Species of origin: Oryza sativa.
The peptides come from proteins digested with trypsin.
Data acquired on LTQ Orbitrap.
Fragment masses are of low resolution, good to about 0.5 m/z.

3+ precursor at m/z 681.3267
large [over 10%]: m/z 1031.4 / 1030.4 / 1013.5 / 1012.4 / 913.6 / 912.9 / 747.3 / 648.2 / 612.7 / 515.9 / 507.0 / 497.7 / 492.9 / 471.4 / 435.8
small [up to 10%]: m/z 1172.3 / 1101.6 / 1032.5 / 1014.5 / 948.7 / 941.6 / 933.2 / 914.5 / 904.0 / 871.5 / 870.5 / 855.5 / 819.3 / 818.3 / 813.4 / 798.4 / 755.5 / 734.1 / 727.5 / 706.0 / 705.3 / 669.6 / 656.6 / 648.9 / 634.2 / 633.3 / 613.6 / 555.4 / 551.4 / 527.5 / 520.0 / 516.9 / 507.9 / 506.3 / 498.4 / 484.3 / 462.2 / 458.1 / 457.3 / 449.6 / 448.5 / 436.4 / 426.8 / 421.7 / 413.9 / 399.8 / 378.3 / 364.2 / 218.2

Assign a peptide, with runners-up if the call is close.
RKLEEVDAAPDANGGGEDAK 99%

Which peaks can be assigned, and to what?
218.2,y2
462.2,y4
633.3,y7
747.3,y8
818.3,y9
933.2,y10
1030.4,y11
515.9,y11^2
1101.6,y12
551.4,y12^2
755.5,b6
870.5,b7
435.8,b7^2
941.6,b8
471.4,b8^2
1012.4,b9
507.0,b9^2
555.4,b10^2
612.7,b11^2
648.2,b12^2
705.3,b13^2
734.1,b14^2
855.5,b17^2
912.9,b18^2
497.7,b9-18^2
634.2,y7 13C
819.3,y9 13C
871.5,b7 13C
1013.5,b9 13C
1031.4,y11 13C

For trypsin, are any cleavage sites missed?
The count is 2, after R1 and K2.

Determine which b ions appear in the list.
b6, b7, b8, b9, b10, b11, b12, b13, b14, b17 and b18.

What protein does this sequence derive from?
K Homology domain-containing protein (OsJ_25788, A3BNZ2), residues 51 to 70; it is shared, with other genes numbering 1.